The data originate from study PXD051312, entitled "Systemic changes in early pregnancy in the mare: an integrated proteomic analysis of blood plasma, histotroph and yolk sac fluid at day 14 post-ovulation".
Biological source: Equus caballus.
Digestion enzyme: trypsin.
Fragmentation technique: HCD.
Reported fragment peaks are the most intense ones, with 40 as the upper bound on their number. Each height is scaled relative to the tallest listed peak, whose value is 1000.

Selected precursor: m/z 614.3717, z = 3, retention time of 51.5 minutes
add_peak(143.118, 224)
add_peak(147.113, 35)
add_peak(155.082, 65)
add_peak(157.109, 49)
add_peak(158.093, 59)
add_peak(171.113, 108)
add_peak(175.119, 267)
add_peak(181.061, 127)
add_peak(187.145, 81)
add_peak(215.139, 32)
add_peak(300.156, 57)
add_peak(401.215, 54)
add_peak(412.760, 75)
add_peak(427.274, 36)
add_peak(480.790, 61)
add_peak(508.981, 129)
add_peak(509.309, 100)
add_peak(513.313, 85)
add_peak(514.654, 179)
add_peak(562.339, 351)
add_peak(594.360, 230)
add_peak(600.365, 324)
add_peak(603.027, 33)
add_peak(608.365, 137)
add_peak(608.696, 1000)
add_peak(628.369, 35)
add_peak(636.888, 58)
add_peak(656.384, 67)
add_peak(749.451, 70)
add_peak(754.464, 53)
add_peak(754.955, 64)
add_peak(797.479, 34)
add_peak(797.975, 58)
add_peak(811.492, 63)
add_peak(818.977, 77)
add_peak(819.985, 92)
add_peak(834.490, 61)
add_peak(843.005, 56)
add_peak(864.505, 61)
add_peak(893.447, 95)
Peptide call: AVELRVRGPPPRPQLR (90%)
Modifications: none
Molecular formula: C81H141N29O20
Theoretical neutral mass: 1840.0908 Da
Explained intensity: 57%
Bonds covered: 7 of 15
Protein match: Alpha-1-B glycoprotein (A1BG, F6VJR6)
Position in protein: 401-416
Order taken from the database: A1-V2, L4-R5, V6-R7, P9-R12, P13-L15
Peak identities: 143.12 is a2, 155.08 is int(GP), 157.11 is y1-H2O, 158.09 is y1-NH3, 171.11 is b2, 175.12 is y1, 300.16 is b3, 412.76 is b7 2+, 480.79 is y8 2+, 509.31 is y9 2+, 513.31 is y4, 514.65 is y13 3+, 608.37 is prec-H2O 3+, 608.70 is prec-NH3 3+, 628.37 is y11-NH3 2+, 636.89 is y11 2+, 656.38 is b12-NH3 2+, 749.45 is y6-NH3, 864.51 is b8-NH3